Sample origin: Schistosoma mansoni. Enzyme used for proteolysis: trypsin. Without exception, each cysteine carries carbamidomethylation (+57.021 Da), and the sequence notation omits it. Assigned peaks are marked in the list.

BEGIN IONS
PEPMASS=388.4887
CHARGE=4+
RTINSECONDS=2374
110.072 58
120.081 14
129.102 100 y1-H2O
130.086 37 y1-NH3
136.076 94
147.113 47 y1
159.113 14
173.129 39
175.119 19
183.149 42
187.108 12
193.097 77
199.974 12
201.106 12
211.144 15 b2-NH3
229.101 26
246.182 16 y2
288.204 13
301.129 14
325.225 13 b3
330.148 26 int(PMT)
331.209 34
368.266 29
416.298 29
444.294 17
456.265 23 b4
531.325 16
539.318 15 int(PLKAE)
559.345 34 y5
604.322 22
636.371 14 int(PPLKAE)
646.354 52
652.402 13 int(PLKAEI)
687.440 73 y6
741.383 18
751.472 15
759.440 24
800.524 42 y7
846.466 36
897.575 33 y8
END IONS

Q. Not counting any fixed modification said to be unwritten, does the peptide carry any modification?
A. The answer is no.

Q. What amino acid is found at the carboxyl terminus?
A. K, lysine.

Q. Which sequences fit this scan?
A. KVPMTPPLKAEIVK
Probability correct: 99%
Also possible: -
Likely interfering peptide: KYHPTWHCIVGR, charge 4, m/z 389.20; its peaks: 175.119 (y1); 331.209 (y3); 444.294 (y4); 604.322 (y5); 741.383 (y6)